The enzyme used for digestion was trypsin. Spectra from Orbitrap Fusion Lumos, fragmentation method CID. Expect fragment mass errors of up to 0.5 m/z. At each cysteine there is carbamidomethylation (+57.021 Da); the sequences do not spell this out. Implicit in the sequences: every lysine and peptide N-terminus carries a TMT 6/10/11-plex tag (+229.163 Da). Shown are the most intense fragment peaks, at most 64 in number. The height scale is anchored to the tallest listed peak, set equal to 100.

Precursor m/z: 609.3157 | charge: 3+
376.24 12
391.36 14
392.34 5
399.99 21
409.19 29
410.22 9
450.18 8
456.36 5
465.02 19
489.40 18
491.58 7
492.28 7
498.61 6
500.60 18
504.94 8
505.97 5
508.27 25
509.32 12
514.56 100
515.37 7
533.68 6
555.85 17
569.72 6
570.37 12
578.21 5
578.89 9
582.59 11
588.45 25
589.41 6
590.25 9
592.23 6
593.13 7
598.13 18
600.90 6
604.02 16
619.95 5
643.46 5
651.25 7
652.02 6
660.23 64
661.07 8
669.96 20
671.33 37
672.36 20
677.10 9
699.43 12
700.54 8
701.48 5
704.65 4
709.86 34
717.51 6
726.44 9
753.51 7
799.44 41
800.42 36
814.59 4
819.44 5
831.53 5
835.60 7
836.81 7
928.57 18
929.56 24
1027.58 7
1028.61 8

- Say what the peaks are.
  409.19: y3
508.27: y4
671.33: y5
799.44: y6
570.37: b3
699.43: b4
814.59: b5
928.57: b6
465.02: b6++
1027.58: b7
514.56: b7++
660.23: b9++
709.86: b10++
410.22: y3 isotope
672.36: y5 isotope

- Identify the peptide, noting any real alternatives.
  INLEDNVQYVSM[+15.9949]R [0.99]

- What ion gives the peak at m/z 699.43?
  m/z 699.43 is b4: the first 4 residues (INLE), charge 1+.

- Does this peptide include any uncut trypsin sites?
  There are none.